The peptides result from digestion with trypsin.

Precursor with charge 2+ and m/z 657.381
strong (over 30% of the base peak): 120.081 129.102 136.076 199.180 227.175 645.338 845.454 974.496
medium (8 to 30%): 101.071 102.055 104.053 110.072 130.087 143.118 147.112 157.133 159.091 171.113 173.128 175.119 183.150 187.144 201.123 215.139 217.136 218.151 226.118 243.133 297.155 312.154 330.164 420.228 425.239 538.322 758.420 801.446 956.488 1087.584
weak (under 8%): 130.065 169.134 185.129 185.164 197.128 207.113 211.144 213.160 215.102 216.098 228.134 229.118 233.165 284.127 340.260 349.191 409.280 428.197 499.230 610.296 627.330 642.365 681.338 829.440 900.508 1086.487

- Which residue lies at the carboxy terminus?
  Lysine, symbol K.

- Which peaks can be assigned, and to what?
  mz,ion
147.112,y1+ +K
218.151,y2+ +A
349.191,y3+ +M
420.228,y4+ +A
645.338,y6+ +PQ
758.420,y7+ +I
845.454,y8+ +S
974.496,y9+ +E
1087.584,y10+ +I
227.175,b2+ +LL
340.260,b3+ +I
129.102,y1-H2O+
130.087,y1-NH3+
201.123,y2-NH3+
956.488,y9-H2O+
538.322,b5-H2O+
199.180,a2+
183.150,internal IP-CO
211.144,internal IP
215.139,internal IE-CO
226.118,internal PQ
243.133,internal IE
297.155,internal PQA
312.154,internal IES-H2O
330.164,internal IES
428.197,internal PQAM
499.230,internal PQAMA
101.071,Q immonium
102.055,E immonium
104.053,M immonium

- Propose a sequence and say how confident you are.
  LLIESIPQAMAK
Chance of being right: 0.99

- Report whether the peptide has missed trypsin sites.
  No.